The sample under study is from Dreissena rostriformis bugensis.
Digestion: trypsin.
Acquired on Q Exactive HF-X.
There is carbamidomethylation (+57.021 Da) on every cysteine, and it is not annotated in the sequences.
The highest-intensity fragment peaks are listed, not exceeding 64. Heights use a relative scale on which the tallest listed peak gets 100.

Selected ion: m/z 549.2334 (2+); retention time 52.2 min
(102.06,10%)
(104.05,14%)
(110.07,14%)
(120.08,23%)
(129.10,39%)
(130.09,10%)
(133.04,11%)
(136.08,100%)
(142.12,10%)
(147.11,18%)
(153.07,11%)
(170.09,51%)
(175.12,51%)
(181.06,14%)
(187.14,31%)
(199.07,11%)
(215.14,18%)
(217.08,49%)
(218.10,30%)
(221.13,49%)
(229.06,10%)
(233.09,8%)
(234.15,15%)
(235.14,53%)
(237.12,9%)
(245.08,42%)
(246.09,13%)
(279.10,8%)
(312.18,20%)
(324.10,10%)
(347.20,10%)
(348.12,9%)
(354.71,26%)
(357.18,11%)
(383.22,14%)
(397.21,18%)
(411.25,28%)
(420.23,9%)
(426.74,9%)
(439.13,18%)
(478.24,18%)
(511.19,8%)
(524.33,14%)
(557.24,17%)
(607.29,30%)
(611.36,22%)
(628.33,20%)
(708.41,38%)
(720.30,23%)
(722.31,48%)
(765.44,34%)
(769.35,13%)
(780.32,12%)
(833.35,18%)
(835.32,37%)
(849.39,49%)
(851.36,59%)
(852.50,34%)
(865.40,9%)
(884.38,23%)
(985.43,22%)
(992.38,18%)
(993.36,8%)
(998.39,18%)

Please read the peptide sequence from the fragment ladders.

Precursor: m/z 549.2334; charge: 2+; neutral mass: 1096.452 Da.

From a start of water plus a proton (19.018), the y ions read from the C-terminal end:
y1 147.11: +128.09 = K
y2 234.15: +87.04 = S
y3 397.21: +163.06 = Y
y4 557.24: +160.03 = C(+57.02)
y5 720.30: +163.06 = Y
y6 835.32: +115.02 = D
y7 998.39: +163.07 = Y
The gap from the last y ion to the whole peptide (MH+) is 99.07, which corresponds to V

The peptide VYDYCYSK is the match, with a theoretical mass of 1096.454 Da.

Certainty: secure, 99%
Peaks accounted for: y1-H2O (129.10) | y1-NH3 (130.09) | imm(C(cam)) (133.04) | imm(Y) (136.08) | y1 (147.11) | y2 (234.15) | a2 (235.14) | y3 (397.21) | int. DYC (439.13) | y4 (557.24) | y5 (720.30) | y6 (835.32) | y7 (998.39)
Further peaks fit a co-eluting peptide: ITDGYEMAAK (2+, m/z 549.76): b2 (215.14) | y4 (420.23) | y7 (769.35) | y8 (884.38) | y9 (985.43)